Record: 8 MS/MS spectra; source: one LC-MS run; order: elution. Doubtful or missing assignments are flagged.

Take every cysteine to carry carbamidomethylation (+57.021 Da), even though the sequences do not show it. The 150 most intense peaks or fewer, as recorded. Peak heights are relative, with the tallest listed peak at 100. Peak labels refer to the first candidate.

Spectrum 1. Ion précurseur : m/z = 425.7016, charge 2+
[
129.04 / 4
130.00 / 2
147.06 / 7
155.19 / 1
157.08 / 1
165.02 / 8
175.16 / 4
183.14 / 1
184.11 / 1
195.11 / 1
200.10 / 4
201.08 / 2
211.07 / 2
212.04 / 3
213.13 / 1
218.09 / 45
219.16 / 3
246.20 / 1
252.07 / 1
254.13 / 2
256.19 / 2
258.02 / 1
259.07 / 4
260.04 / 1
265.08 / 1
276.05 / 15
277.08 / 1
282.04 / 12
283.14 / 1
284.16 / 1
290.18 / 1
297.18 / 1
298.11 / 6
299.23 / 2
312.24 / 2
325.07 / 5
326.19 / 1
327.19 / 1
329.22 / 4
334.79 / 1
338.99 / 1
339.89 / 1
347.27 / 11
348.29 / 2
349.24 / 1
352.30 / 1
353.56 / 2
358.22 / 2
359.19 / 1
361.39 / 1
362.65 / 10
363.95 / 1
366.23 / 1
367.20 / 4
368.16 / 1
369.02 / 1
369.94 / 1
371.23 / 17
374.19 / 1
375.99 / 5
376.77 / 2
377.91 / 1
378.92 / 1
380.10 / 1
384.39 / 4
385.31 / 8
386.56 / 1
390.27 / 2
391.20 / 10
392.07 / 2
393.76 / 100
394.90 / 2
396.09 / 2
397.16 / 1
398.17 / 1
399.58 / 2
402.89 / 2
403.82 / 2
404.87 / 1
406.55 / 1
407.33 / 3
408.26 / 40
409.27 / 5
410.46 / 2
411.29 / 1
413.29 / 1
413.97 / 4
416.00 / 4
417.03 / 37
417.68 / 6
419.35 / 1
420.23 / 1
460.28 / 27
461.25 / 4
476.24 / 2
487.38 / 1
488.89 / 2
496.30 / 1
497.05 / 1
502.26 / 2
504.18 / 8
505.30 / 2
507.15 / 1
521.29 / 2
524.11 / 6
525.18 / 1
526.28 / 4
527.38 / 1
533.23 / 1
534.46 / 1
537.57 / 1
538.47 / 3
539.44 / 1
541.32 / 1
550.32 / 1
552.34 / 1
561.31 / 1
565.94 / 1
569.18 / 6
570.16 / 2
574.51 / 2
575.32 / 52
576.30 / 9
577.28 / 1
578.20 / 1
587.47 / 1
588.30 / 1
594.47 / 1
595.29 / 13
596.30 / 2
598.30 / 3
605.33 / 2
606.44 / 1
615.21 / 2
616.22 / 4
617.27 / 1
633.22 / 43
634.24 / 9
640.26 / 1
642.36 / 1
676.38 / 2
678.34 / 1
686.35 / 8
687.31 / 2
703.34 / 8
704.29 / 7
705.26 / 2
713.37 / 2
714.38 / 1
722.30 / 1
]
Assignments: none made
Top candidate: unassigned

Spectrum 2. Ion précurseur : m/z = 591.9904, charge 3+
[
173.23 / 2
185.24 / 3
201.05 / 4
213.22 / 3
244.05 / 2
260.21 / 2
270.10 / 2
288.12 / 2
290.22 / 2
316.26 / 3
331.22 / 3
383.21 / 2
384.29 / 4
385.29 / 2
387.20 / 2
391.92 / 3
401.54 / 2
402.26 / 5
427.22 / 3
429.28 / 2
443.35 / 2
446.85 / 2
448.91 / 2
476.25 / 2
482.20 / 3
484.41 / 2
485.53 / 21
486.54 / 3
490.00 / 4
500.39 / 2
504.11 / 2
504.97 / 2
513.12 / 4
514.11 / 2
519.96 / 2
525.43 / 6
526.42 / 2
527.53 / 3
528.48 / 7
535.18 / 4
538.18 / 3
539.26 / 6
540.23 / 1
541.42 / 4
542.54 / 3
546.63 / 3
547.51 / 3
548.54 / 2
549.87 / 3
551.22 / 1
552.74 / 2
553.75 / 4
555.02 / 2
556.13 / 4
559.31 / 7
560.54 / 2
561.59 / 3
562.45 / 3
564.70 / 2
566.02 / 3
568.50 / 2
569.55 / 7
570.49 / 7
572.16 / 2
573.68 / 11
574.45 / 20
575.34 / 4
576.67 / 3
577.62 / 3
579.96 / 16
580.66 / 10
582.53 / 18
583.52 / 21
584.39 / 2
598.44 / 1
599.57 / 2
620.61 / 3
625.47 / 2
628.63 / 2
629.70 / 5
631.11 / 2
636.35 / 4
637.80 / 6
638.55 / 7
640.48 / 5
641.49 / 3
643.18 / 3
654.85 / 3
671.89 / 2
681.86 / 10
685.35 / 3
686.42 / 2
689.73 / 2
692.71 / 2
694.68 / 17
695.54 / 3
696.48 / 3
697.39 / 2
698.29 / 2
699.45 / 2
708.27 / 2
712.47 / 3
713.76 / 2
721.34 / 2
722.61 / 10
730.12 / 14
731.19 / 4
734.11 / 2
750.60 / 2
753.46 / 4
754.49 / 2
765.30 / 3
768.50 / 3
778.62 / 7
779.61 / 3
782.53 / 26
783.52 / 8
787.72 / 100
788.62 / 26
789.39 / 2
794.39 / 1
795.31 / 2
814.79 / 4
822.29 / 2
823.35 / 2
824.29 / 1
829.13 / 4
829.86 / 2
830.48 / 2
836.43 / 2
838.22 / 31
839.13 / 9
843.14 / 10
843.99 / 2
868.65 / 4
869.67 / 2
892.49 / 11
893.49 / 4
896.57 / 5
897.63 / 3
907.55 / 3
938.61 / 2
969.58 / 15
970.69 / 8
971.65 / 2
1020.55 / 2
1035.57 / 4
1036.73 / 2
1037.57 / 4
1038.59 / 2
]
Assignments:
m/z 768.50: y7
m/z 573.68: y11^2
m/z 694.68: y13^2
m/z 730.12: y14^2
m/z 787.72: y15^2
m/z 838.22: y16^2
m/z 201.05: b2
m/z 316.26: b3
m/z 500.39: b5
m/z 836.43: b8
Top candidate: VTDALQAHGIAQTALHK
Conf.: confident

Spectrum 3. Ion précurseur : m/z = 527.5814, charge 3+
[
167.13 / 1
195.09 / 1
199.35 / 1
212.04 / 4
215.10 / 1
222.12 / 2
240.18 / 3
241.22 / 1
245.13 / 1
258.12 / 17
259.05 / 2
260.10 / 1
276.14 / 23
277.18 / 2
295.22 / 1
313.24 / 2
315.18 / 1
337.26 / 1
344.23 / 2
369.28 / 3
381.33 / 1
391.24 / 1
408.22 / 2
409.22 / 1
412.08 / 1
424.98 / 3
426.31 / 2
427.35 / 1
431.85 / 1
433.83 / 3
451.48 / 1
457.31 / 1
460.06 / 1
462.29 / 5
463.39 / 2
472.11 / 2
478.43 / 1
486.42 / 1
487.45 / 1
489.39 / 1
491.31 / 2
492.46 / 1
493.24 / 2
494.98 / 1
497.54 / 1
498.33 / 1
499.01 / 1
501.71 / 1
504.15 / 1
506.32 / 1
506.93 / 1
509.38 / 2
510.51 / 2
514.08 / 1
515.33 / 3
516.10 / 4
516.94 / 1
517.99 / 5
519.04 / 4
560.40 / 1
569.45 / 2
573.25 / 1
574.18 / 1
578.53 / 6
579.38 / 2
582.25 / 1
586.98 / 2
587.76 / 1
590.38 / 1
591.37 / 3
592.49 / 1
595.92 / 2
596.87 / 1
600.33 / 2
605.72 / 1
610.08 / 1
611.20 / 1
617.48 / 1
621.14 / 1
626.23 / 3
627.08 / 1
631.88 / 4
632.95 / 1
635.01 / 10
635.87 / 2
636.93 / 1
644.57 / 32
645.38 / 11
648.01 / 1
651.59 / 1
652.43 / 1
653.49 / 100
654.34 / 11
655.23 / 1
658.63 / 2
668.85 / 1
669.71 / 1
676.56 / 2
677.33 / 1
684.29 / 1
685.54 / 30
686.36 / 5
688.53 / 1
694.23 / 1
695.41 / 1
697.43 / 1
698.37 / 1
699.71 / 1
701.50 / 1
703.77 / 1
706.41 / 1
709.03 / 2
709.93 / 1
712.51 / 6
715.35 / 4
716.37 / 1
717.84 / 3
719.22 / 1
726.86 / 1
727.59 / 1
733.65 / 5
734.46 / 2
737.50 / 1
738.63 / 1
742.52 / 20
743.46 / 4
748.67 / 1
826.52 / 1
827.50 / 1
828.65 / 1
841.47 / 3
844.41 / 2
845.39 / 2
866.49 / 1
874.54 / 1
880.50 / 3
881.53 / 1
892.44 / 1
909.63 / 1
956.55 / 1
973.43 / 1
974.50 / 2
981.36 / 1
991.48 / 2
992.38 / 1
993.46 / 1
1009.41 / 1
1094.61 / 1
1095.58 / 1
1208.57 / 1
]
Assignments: none made
Top candidate: no reliable match

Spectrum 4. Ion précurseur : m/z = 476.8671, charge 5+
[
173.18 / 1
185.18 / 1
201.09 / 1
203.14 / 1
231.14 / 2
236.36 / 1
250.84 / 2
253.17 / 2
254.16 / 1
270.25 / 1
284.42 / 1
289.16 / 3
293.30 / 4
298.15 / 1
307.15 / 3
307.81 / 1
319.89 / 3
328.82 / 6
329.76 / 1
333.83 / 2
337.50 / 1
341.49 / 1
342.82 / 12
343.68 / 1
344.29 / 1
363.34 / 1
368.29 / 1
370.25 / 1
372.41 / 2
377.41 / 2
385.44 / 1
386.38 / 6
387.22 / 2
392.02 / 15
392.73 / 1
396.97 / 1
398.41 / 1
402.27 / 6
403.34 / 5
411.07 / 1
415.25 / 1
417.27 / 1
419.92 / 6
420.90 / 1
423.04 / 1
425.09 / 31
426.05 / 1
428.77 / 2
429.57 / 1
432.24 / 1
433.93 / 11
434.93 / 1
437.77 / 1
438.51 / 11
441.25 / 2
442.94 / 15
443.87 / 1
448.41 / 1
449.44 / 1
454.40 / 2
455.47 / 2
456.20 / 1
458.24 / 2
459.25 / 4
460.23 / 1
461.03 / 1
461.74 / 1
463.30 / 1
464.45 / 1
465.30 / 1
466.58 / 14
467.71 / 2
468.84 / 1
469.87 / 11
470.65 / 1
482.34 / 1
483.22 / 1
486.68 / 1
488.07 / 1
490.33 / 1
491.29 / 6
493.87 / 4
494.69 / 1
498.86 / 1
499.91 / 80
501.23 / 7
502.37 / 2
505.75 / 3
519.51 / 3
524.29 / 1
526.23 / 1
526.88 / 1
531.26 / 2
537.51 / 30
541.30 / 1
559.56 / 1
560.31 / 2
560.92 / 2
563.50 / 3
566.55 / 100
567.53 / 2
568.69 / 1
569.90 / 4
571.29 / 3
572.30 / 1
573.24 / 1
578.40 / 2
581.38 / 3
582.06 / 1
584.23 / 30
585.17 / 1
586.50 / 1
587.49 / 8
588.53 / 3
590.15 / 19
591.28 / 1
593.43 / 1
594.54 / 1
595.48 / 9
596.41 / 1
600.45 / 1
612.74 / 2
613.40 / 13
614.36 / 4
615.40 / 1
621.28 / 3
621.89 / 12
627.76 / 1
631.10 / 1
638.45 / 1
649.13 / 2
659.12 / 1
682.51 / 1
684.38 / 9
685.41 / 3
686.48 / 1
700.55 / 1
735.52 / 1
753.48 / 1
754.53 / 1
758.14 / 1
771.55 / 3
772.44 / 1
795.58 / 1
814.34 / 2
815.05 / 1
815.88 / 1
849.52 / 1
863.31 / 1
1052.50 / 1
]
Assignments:
m/z 289.16: y3
m/z 402.27: y4
m/z 501.23: y5
m/z 319.89: y6^2
m/z 425.09: y8^2
m/z 587.49: y11^2
m/z 392.02: y11^3
m/z 499.91: y14^3
m/z 537.51: y15^3
m/z 566.55: y16^3
m/z 590.15: y17^3
m/z 613.40: b5
m/z 307.15: b5^2
m/z 684.38: b6
m/z 342.82: b6^2
m/z 771.55: b7
m/z 442.94: b8^2
m/z 584.23: y17-18^3
m/z 253.17: b2-17
m/z 433.93: b8-18^2
m/z 595.48: b11-18^2 or b5-18
m/z 502.37: y5 isotope
m/z 614.36: b5 isotope
m/z 685.41: b6 isotope
m/z 772.44: b7 isotope
Top candidate: LRTELASLADHPIDLPHVIGGR
Conf.: confident

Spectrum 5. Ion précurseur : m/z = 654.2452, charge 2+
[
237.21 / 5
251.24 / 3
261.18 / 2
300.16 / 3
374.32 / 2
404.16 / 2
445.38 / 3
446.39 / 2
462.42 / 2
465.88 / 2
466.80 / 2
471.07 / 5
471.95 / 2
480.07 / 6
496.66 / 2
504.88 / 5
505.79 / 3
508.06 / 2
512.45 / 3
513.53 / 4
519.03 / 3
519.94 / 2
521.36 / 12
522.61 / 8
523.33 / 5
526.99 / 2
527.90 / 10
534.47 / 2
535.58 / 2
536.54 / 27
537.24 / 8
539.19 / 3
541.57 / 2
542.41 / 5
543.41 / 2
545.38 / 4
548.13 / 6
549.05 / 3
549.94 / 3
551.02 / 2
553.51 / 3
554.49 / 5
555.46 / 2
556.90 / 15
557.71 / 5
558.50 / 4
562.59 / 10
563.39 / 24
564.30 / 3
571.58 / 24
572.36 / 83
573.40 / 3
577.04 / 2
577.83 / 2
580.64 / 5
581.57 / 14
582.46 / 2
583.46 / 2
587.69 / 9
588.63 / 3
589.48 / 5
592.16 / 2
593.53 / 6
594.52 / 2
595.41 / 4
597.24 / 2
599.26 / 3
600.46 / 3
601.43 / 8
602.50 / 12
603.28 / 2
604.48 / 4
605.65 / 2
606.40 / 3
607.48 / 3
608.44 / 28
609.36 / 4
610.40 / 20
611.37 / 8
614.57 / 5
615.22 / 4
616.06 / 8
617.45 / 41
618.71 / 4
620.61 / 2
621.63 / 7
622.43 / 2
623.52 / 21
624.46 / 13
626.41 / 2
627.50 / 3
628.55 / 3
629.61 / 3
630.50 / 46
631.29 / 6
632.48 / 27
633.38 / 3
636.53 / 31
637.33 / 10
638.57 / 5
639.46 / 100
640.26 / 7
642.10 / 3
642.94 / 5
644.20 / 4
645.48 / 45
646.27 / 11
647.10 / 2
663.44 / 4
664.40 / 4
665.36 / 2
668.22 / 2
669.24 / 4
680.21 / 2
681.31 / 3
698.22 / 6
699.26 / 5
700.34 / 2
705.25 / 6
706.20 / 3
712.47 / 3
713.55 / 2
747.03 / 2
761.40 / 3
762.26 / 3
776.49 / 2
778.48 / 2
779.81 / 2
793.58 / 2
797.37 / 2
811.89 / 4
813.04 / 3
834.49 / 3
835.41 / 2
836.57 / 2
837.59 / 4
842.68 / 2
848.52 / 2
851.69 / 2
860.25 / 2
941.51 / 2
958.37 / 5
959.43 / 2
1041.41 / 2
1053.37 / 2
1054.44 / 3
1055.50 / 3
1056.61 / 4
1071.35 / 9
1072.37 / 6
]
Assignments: none made
Top candidate: none found

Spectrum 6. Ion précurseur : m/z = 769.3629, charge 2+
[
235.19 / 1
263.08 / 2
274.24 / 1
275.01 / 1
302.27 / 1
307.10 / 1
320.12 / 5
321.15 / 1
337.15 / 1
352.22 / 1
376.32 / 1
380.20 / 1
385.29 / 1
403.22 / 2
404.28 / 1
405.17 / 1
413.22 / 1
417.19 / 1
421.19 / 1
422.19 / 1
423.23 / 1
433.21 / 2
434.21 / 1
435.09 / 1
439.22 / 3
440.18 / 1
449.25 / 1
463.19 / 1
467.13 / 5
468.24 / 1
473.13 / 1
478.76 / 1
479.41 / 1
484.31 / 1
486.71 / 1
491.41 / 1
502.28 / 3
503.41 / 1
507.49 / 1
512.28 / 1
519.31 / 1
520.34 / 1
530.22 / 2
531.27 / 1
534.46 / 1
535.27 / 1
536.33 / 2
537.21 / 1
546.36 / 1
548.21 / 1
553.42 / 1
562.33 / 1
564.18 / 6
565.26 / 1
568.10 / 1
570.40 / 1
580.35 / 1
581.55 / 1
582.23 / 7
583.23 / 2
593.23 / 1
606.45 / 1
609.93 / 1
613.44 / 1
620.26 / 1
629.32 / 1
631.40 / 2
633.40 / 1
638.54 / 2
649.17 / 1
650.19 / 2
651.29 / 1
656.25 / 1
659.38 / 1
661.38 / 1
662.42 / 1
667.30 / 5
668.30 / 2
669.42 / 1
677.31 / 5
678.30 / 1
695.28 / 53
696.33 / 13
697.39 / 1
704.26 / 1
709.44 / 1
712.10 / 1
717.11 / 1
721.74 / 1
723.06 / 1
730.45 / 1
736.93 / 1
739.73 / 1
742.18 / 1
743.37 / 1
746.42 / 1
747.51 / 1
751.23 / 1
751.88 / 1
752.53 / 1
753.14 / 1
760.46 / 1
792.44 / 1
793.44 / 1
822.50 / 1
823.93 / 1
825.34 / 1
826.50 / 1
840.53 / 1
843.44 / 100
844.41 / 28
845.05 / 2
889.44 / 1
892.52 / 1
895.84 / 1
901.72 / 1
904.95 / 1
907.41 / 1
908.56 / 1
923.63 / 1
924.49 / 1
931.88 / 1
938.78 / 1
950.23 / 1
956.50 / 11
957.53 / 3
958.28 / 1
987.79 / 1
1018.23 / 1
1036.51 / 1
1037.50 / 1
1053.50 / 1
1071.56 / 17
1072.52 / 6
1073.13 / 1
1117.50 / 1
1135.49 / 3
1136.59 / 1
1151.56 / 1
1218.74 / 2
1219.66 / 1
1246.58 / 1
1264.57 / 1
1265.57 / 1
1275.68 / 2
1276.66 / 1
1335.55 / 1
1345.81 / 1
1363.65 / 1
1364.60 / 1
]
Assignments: none made
Top candidate: no reliable match

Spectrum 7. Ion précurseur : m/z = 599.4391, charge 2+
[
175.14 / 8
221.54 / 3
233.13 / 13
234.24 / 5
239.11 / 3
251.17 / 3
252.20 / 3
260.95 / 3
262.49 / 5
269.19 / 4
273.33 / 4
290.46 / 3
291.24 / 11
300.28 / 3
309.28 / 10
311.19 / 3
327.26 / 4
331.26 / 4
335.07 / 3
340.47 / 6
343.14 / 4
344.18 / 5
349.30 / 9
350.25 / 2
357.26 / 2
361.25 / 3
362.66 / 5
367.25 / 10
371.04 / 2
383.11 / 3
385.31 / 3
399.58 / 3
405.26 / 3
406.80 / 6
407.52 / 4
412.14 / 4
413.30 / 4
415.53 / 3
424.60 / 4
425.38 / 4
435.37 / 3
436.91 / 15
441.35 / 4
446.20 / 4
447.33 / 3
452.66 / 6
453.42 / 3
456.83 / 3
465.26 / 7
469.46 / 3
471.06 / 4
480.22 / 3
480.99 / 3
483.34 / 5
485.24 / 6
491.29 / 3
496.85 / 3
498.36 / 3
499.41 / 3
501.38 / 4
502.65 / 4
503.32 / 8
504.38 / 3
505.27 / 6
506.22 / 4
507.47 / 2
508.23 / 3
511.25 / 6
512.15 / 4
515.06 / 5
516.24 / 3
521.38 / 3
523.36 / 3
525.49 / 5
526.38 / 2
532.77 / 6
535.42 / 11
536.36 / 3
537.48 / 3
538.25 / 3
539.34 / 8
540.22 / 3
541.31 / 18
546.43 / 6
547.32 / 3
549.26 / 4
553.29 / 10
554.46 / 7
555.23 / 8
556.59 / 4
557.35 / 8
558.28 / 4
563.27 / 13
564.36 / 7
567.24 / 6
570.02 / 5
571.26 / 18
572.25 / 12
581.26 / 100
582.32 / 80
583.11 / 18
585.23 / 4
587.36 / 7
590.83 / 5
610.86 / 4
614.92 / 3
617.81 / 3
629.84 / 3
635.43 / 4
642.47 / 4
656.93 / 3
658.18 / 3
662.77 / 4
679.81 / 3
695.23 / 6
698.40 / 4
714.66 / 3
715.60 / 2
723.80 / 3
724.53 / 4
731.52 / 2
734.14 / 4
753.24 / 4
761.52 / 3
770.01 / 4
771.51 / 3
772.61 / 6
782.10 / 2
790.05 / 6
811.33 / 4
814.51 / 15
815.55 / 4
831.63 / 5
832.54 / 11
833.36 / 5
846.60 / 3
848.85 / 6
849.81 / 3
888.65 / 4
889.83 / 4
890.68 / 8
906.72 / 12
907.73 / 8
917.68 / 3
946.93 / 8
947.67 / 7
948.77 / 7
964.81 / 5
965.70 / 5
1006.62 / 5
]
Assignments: none made
Top candidate: no peptide assigned

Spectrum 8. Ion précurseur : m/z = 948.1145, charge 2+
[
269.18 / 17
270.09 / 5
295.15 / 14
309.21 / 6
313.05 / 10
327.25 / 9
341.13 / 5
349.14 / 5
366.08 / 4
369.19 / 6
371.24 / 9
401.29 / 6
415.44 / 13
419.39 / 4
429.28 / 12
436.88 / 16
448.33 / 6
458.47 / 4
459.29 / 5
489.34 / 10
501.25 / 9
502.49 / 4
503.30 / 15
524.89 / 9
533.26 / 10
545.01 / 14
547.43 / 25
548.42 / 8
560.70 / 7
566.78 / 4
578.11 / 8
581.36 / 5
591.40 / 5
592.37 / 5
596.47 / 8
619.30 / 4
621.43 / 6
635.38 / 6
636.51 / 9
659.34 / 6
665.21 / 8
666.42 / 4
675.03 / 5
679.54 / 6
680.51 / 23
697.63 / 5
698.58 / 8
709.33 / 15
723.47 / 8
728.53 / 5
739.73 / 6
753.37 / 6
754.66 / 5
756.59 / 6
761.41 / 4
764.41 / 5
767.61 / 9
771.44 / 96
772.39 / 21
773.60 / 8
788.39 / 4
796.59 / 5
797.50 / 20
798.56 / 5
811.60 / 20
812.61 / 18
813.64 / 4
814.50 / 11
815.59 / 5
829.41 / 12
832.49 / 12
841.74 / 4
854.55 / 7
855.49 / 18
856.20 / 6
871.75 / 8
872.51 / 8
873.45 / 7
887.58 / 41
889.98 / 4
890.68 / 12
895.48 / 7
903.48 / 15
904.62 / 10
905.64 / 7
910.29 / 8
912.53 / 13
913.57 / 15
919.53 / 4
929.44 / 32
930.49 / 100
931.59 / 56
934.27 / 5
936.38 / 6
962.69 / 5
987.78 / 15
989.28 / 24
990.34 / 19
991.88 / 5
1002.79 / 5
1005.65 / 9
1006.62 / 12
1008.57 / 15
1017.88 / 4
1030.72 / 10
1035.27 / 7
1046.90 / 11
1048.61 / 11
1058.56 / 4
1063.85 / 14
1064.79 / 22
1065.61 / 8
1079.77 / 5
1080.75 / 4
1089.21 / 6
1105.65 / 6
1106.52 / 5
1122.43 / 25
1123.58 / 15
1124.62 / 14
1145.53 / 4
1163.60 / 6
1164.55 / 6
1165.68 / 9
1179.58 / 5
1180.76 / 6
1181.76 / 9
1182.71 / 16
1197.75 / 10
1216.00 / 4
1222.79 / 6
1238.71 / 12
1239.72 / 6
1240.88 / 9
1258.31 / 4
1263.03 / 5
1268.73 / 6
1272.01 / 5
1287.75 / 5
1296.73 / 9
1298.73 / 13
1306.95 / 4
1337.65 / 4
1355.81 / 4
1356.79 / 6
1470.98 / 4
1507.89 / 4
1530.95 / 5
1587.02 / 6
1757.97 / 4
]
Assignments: none made
Top candidate: unknown

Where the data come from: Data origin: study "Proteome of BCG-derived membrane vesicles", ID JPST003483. Organism: Mycobacterium tuberculosis variant bovis BCG. Digestion protease: trypsin. Mass spectrometer used: LTQ Orbitrap Velos Pro. Low-resolution MS/MS; allow 0.5 m/z on fragment masses.